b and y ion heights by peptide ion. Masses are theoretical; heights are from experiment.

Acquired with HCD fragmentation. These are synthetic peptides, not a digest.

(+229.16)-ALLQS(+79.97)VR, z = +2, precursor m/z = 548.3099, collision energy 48
175.119	649	y1+
274.187	210	y2+
301.207	679	b1+
414.291	999	b2+
527.375	420	b3+
655.434	90	b4+

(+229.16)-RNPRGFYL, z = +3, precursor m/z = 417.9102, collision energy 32
132.102	999	y1+
193.639	428	b1++
250.661	314	b2++
295.165	228	y2+
377.238	143	b4++
386.271	86	b1+
405.748	143	b5++
479.283	628	b6++
560.814	657	b7++
752.409	314	y6+
866.452	57	y7+

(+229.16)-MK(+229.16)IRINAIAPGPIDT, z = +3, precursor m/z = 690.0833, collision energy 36
120.066	50	y1+
235.092	70	y2+
445.229	40	y4+
494.331	20	b4++
502.251	10	y5+
599.304	60	y6+
607.894	40	b6++
643.413	180	b7++
670.341	10	y7+
699.955	420	b8++
735.473	679	b9++
784.000	60	b10++
812.510	999	b11++
861.037	30	b12++
917.579	30	b13++
975.092	20	b14++
1469.939	10	b9+

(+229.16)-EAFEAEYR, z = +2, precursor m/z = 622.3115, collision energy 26
175.119	160	y1+
338.182	999	y2+
359.213	110	b1+
430.250	70	b2+
538.262	190	y4+
577.318	60	b3+
667.305	20	y5+
706.361	250	b4+
777.398	140	b5+
814.373	50	y6+
885.410	130	y7+
906.441	949	b6+
1069.504	120	b7+

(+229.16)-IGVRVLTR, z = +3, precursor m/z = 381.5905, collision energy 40
175.119	819	y1+
276.167	250	y2+
322.714	20	y5++
328.226	529	b4++
343.254	350	b1+
377.760	90	b5++
389.251	440	y3+
400.276	999	b2+
400.759	170	y7++
434.303	40	b6++
488.319	400	y4+
499.344	260	b3+
644.420	50	y5+
800.510	10	y7+

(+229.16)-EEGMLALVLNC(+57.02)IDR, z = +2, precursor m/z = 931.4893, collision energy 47
175.119	999	y1+
290.146	80	y2+
359.213	460	b1+
403.230	50	y3+
488.255	320	b2+
545.277	539	b3+
563.261	70	y4+
676.317	699	b4+
677.304	170	y5+
789.401	609	b5+
790.388	160	y6+
860.439	729	b6+
889.456	50	y7+
973.523	210	b7+
1002.540	30	y8+
1072.591	40	b8+
1073.577	30	y9+
1186.661	30	y10+
1374.723	20	y12+